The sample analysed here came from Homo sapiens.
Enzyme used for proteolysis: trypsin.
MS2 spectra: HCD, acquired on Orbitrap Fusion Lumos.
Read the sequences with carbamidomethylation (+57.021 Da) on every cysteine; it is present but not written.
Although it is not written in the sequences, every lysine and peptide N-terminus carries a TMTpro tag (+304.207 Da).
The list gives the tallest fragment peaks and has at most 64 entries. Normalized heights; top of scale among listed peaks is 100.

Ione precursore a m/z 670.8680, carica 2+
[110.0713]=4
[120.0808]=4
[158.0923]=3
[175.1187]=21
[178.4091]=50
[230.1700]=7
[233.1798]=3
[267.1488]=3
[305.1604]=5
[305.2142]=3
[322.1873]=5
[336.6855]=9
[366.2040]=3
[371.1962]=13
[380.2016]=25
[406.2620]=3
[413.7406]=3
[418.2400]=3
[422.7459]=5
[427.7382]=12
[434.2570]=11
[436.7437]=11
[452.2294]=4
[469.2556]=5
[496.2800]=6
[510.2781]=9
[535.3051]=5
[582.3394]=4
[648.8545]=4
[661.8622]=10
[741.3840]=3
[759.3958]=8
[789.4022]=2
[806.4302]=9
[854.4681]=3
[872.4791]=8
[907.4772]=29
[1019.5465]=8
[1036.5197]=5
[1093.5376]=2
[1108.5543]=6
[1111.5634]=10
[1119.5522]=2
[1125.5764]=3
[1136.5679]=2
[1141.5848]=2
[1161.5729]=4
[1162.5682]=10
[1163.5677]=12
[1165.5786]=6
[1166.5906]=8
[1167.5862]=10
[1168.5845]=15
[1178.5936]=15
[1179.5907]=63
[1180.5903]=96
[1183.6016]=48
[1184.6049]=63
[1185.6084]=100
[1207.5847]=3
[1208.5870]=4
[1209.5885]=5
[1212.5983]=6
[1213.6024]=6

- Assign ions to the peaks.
  175.1187 -> y1 +R, 322.1873 -> y2 +F, 469.2556 -> y3 +F, 582.3394 -> y4 +L, 806.4302 -> y6 +HS, 907.4772 -> y7 +T, 434.2570 -> b1 +E, 535.3051 -> b2 +T, 759.3958 -> b4 +HS, 380.2016 -> b4^2, 872.4791 -> b5 +L, 436.7437 -> b5^2, 1019.5465 -> b6 +F, 510.2781 -> b6^2, 158.0923 -> y1-NH3, 305.1604 -> y2-NH3, 452.2294 -> y3-NH3, 789.4022 -> y6-NH3, 741.3840 -> b4-H2O, 371.1962 -> b4-H2O^2, 854.4681 -> b5-H2O, 427.7382 -> b5-H2O^2, 406.2620 -> a1, 661.8622 -> prec-H2O^2, 110.0713 -> immonium H, 120.0808 -> immonium F, 305.2142 -> tag ion

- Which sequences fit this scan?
  * ETHSLFFR (99%)

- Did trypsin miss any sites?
  No missed cleavages.

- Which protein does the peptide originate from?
  Dolichyl-diphosphooligosaccharide--protein glycosyltransferase 48 kDa subunit (DDOST, P39656), residues 58 to 65.

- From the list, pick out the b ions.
  b1, b2, b4, b5 and b6.

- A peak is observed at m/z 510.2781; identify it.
  For m/z 510.2781, the assignment is b6^2: the first 6 residues (ETHSLF), charge 2+.